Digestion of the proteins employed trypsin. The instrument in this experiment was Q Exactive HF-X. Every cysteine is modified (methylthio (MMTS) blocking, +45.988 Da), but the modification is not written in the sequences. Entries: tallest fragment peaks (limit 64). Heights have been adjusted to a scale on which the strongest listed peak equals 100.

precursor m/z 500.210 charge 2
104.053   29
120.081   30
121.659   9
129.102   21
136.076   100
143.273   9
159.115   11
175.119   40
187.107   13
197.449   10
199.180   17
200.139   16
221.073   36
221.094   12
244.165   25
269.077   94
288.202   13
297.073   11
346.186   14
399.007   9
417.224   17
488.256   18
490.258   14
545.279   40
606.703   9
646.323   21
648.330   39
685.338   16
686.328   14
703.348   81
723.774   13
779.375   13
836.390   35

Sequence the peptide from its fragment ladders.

The precursor ion at m/z 500.210 carries charge 2+, so its neutral mass is 998.405 Da.

With water plus a proton (19.018) as the starting point, the y ladder from the C-terminus reads:
y1 175.119: +156.101 = R
y3 346.186: +171.067 = a mass that would fit G + N
y4 417.224: +71.038 = A
y5 488.256: +71.032 = A
y6 545.279: +57.023 = G
y7 646.323: +101.044 = T
y8 703.348: +57.025 = G
From the end of the y ladder to the whole peptide (MH+): 296.06 = a mass that would fit C(+45.99) + F

Partial sequence: [gap 296.06]GTGAA[gap 171.067]R.

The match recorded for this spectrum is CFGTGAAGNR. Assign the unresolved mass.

296.06 Da is C[+45.9877]F, whose residues add up to 296.065.
171.067 Da is GN, whose residues add up to 171.064.
Calculated mass 998.406 Da; observed 998.405 Da.

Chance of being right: 99%
Assigned peaks: 120.081 -> Imm-F | 175.119 -> y1 | 269.077 -> a2 | 297.073 -> b2 | 346.186 -> y3 | 417.224 -> y4 | 488.256 -> y5 | 545.279 -> y6 | 646.323 -> y7 | 685.338 -> y8-H2O | 686.328 -> y8-NH3 | 703.348 -> y8